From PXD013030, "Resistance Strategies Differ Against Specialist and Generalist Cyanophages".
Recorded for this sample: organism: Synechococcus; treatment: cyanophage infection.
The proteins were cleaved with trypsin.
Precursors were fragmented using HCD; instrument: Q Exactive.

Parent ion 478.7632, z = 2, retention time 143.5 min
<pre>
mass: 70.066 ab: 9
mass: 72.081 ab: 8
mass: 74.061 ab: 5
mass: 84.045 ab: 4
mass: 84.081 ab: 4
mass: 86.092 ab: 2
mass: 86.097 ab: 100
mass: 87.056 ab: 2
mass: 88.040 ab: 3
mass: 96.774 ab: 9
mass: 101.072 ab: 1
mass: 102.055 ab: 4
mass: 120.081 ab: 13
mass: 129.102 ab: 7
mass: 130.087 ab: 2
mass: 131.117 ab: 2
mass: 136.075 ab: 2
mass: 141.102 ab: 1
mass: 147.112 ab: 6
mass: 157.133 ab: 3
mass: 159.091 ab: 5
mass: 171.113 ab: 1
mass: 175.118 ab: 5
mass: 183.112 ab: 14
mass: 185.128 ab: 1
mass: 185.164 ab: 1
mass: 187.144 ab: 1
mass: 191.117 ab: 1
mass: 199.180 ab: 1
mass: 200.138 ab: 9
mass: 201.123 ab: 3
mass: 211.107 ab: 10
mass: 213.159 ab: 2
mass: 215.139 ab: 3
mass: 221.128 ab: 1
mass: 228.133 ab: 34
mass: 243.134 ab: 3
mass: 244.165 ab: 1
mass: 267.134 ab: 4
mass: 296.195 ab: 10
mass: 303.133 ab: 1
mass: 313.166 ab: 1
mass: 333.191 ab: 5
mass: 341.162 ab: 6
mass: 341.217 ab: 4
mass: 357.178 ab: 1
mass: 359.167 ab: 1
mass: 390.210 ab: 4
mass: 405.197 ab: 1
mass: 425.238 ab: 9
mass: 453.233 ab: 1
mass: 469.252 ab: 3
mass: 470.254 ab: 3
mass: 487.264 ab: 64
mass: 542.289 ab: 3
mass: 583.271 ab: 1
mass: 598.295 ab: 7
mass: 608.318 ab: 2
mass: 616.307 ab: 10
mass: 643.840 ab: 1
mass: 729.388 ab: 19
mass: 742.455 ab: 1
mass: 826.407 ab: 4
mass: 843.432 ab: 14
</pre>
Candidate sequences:
* LNLEPGWK (high)
Modifications: none; Calculated monoisotopic mass: 955.5127 Da; Precursor mass error: -0.9 ppm; Matched intensity: 74%; Backbone bonds with an ion: 7 of 7; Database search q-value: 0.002; Stretches of unproven order: none
Peaks accounted for:
ion	m/z
P immonium	70.066
E-H2O immonium	84.045
K-NH3 immonium	84.081
L/I immonium	86.097
N immonium	87.056
E immonium	102.055
y1-H2O	129.102
y1-NH3	130.087
y1	147.112
W immonium	159.091
a2	200.138
b2-NH3	211.107
int. LE-CO	215.139
b2	228.133
int. LE	243.134
y2	333.191
int. PGW	341.162
b3	341.217
int. NLE	357.178
y3	390.210
b4-NH3	453.233
y4-H2O	469.252
b4	470.254
y4	487.264
y5-H2O	598.295
y5	616.307
y6	729.388
y7-NH3	826.407
y7	843.432